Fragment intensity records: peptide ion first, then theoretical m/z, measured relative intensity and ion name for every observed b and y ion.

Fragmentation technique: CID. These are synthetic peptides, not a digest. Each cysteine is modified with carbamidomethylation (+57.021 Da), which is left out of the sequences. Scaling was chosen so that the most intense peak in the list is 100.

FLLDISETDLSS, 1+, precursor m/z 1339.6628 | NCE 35
374.244 / 1 <b3>
421.193 / 1 <y4>
489.271 / 7 <b4>
522.241 / 1 <y5>
602.355 / 11 <b5>
651.283 / 2 <y6>
689.387 / 9 <b6>
738.315 / 11 <y7>
818.429 / 18 <b7>
851.399 / 4 <y8>
919.477 / 24 <b8>
966.426 / 2 <y9>
1034.504 / 84 <b9>
1079.510 / 3 <y10>
1147.588 / 100 <b10>
1192.594 / 1 <y11>
1234.620 / 82 <b11>

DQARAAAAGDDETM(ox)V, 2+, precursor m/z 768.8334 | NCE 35
244.093 / 1 <b2>
265.122 / 15 <y2>
315.130 / 2 <b3>
366.169 / 21 <y3>
378.193 / 1 <b8(2+)>
464.218 / 1 <b10(2+)>
471.231 / 14 <b4>
495.212 / 3 <y4>
542.268 / 14 <b5>
586.252 / 2 <b12(2+)>
610.239 / 11 <y5>
613.305 / 83 <b6>
636.776 / 12 <b13(2+)>
647.291 / 24 <y13(2+)>
684.342 / 100 <b7>
710.294 / 93 <b14(2+)>
725.266 / 12 <y6>
755.379 / 72 <b8>
782.287 / 46 <y7>
812.401 / 20 <b9>
853.324 / 88 <y8>
924.362 / 75 <y9>
927.428 / 30 <b10>
995.399 / 13 <y10>
1042.455 / 17 <b11>
1066.436 / 12 <y11>
1171.497 / 46 <b12>
1222.537 / 5 <y12>
1272.545 / 45 <b13>
1293.574 / 9 <y13>
1419.580 / 1 <b14>

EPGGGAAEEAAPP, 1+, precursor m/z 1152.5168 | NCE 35
540.241 / 2 <b7>
669.284 / 2 <b8>
755.357 / 1 <y8>
798.326 / 1 <b9>
812.378 / 1 <y9>
869.364 / 5 <b10>
869.400 / 5 <y10>
926.421 / 1 <y11>
940.401 / 100 <b11>
1023.474 / 1 <y12>
1037.453 / 7 <b12>

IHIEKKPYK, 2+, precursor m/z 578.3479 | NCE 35
247.142 / 6 <b4(2+)>
251.150 / 89 <b2>
268.166 / 15 <y4(2+)>
310.176 / 7 <y2>
311.190 / 2 <b5(2+)>
332.213 / 3 <y5(2+)>
364.234 / 71 <b3>
396.734 / 5 <y6(2+)>
407.229 / 39 <y3>
423.763 / 8 <b7(2+)>
453.276 / 11 <y7(2+)>
493.277 / 48 <b4>
505.295 / 33 <b8(2+)>
521.806 / 60 <y8(2+)>
535.324 / 40 <y4>
621.372 / 25 <b5>
663.419 / 31 <y5>
749.467 / 21 <b6>
792.461 / 39 <y6>
846.520 / 5 <b7>
905.545 / 100 <y7>
1009.583 / 17 <b8>

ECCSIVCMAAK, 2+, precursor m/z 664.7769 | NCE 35
218.150 / 7 <y2>
289.187 / 13 <y3>
290.081 / 4 <b2>
340.167 / 1 <y6(2+)>
396.709 / 2 <y7(2+)>
420.228 / 14 <y4>
440.225 / 1 <y8(2+)>
450.111 / 3 <b3>
520.240 / 14 <y9(2+)>
537.143 / 5 <b4>
580.258 / 78 <y5>
600.256 / 41 <y10(2+)>
650.227 / 10 <b5>
679.327 / 100 <y6>
749.296 / 5 <b6>
792.411 / 14 <y7>
879.443 / 27 <y8>
909.326 / 3 <b7>
1039.473 / 10 <y9>
1040.367 / 9 <b8>
1111.404 / 5 <b9>
1182.441 / 4 <b10>
1199.504 / 3 <y10>

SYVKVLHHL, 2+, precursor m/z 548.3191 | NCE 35
251.103 / 37 <b2>
260.156 / 1 <y4(2+)>
269.161 / 38 <y2>
350.171 / 12 <b3>
373.737 / 9 <y6(2+)>
406.220 / 26 <y3>
414.242 / 4 <b7(2+)>
423.271 / 39 <y7(2+)>
478.266 / 6 <b4>
482.772 / 100 <b8(2+)>
504.803 / 10 <y8(2+)>
519.304 / 24 <y4>
577.334 / 16 <b5>
618.372 / 35 <y5>
690.419 / 18 <b6>
746.467 / 39 <y6>
827.477 / 54 <b7>
845.536 / 20 <y7>
964.536 / 8 <b8>

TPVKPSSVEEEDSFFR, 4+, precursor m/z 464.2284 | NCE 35
161.597 / 1 <y2(2+)>
175.119 / 6 <y1>
199.108 / 6 <b2>
213.639 / 1 <b4(2+)>
235.132 / 3 <y3(2+)>
262.166 / 2 <b5(2+)>
278.648 / 4 <y4(2+)>
298.176 / 4 <b3>
305.682 / 4 <b6(2+)>
322.187 / 43 <y2>
336.161 / 3 <y5(2+)>
349.198 / 3 <b7(2+)>
398.732 / 19 <b8(2+)>
426.271 / 10 <b4>
463.253 / 2 <b9(2+)>
465.204 / 1 <y7(2+)>
469.256 / 4 <y3>
519.579 / 6 <y13(3+)>
527.774 / 100 <b10(2+)>
529.725 / 3 <y8(2+)>
552.602 / 5 <y14(3+)>
556.288 / 7 <y4>
579.259 / 45 <y9(2+)>
592.296 / 34 <b11(2+)>
610.356 / 6 <b6>
622.775 / 1 <y10(2+)>
649.809 / 8 <b12(2+)>
666.291 / 4 <y11(2+)>
671.315 / 5 <y5>
693.325 / 3 <b13(2+)>
697.388 / 10 <b7>
778.865 / 1 <y13(2+)>
796.456 / 4 <b8>
800.357 / 1 <y6>
828.399 / 1 <y14(2+)>
925.499 / 1 <b9>
1058.443 / 1 <y8>

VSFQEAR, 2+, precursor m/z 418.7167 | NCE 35
175.119 / 11 <y1>
187.108 / 30 <b2>
246.156 / 40 <y2>
252.132 / 1 <y4(2+)>
325.666 / 83 <y5(2+)>
334.176 / 1 <b3>
369.182 / 8 <y6(2+)>
375.199 / 25 <y3>
462.235 / 6 <b4>
503.257 / 37 <y4>
591.277 / 6 <b5>
650.326 / 100 <y5>
662.314 / 2 <b6>
737.358 / 37 <y6>

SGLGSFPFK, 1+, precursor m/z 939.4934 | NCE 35
294.181 / 6 <y2>
315.166 / 1 <b4>
391.234 / 100 <y3>
402.198 / 1 <b5>
538.302 / 24 <y4>
549.267 / 4 <b6>
625.334 / 8 <y5>
646.320 / 2 <b7>
682.356 / 21 <y6>
793.388 / 5 <b8>
795.440 / 13 <y7>
852.461 / 3 <y8>

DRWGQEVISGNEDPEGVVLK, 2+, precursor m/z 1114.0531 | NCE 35
359.265 / 3 <y3>
458.215 / 1 <b3>
458.334 / 1 <y4>
515.236 / 8 <b4>
515.355 / 8 <y5>
550.285 / 1 <y10(2+)>
622.312 / 1 <y12(2+)>
643.295 / 2 <b5>
644.398 / 1 <y6>
686.318 / 1 <b12(2+)>
728.388 / 1 <y14(2+)>
741.451 / 81 <y7>
743.831 / 4 <b13(2+)>
772.337 / 7 <b6>
792.358 / 1 <b14(2+)>
792.909 / 1 <y15(2+)>
856.477 / 5 <y8>
856.879 / 5 <b15(2+)>
871.406 / 8 <b7>
885.390 / 6 <b16(2+)>
885.449 / 6 <y17(2+)>
934.924 / 7 <b17(2+)>
978.489 / 1 <y18(2+)>
984.458 / 24 <b18(2+)>
984.490 / 24 <b8>
985.520 / 11 <y9>
1041.000 / 2 <b19(2+)>
1056.540 / 56 <y19(2+)>
1071.522 / 6 <b9>
1099.563 / 1 <y10>
1128.543 / 2 <b10>
1156.584 / 3 <y11>
1242.586 / 3 <b11>
1243.616 / 10 <y12>
1356.701 / 4 <y13>
1371.629 / 18 <b12>
1455.769 / 3 <y14>
1486.656 / 100 <b13>
1583.708 / 1 <b14>
1584.812 / 1 <y15>
1712.751 / 6 <b15>
1712.870 / 6 <y16>
1769.773 / 2 <b16>
1769.892 / 2 <y17>
1868.841 / 4 <b17>
1955.971 / 1 <y18>
1967.909 / 4 <b18>

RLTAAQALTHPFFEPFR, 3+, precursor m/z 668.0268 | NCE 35
210.124 / 1 <y3(2+)>
257.161 / 1 <b5(2+)>
270.192 / 1 <b2>
274.645 / 1 <y4(2+)>
321.190 / 2 <b6(2+)>
322.187 / 1 <y2>
348.179 / 1 <y5(2+)>
356.709 / 5 <b7(2+)>
371.240 / 1 <b3>
413.251 / 1 <b8(2+)>
419.240 / 20 <y3>
442.277 / 2 <b4>
463.775 / 9 <b9(2+)>
470.240 / 20 <y7(2+)>
513.314 / 3 <b5>
532.304 / 25 <b10(2+)>
538.769 / 9 <y8(2+)>
548.283 / 4 <y4>
580.830 / 1 <b11(2+)>
589.293 / 2 <y9(2+)>
641.373 / 9 <b6>
645.835 / 2 <y10(2+)>
654.365 / 7 <b12(2+)>
681.354 / 1 <y11(2+)>
695.351 / 15 <y5>
712.410 / 12 <b7>
727.899 / 6 <b13(2+)>
745.383 / 1 <y12(2+)>
780.902 / 1 <y13(2+)>
792.420 / 31 <b14(2+)>
825.494 / 15 <b8>
840.946 / 1 <b15(2+)>
842.420 / 10 <y6>
866.944 / 1 <y15(2+)>
914.481 / 6 <b16(2+)>
926.542 / 38 <b9>
939.472 / 100 <y7>
1063.601 / 18 <b10>
1076.531 / 7 <y8>
1160.653 / 1 <b11>
1177.579 / 4 <y9>
1290.663 / 1 <y10>
1307.722 / 1 <b12>
1361.700 / 1 <y11>
1454.790 / 1 <b13>

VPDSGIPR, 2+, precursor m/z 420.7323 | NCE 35
175.119 / 1 <y1>
197.128 / 3 <b2>
265.158 / 1 <y5(2+)>
272.172 / 4 <y2>
312.155 / 2 <b3>
322.672 / 1 <y6(2+)>
371.198 / 100 <y7(2+)>
385.256 / 1 <y3>
399.187 / 2 <b4>
442.277 / 4 <y4>
456.209 / 1 <b5>
529.309 / 6 <y5>
569.293 / 2 <b6>
644.336 / 17 <y6>
666.346 / 1 <b7>
741.389 / 7 <y7>